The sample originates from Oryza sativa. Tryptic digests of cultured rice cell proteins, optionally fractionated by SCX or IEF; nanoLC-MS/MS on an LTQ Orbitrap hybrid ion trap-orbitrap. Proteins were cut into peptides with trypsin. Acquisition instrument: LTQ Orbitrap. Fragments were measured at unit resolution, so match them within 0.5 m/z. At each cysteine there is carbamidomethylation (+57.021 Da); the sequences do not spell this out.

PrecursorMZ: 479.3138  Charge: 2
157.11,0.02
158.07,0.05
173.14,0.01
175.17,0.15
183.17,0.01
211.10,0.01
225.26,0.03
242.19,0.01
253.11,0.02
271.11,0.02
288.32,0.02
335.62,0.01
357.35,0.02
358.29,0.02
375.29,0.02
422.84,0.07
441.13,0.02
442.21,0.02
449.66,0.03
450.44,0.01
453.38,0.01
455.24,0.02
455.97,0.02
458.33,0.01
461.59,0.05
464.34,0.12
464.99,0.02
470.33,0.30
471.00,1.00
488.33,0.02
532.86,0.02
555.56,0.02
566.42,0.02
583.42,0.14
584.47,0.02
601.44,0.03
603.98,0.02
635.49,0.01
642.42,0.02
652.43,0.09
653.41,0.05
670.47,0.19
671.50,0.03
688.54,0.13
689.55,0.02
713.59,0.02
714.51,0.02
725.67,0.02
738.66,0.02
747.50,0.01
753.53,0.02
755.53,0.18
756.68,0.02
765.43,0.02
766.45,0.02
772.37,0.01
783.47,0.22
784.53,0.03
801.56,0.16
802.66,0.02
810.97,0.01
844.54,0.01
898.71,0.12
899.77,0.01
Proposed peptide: RLSILSIR
Reliability: 0.99
Other candidates: none close
Theoretical neutral mass: 956.6131 Da | Share of listed intensity explained: 38% | Bond coverage: 7 of 7 | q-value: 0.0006
Assigned peaks:
- 175.17: y1
- 488.33: y4
- 601.44: y5
- 688.54: y6
- 801.56: y7
- 583.42: b5
- 670.47: b6
- 783.47: b7
- 157.11: y1-H2O
- 158.07: y1-NH3
- 358.29: y3-NH3
- 566.42: b5-NH3
- 652.43: b6-H2O
- 766.45: b7-NH3
- 755.53: a7
- 689.55: y6 isotope
- 802.66: y7 isotope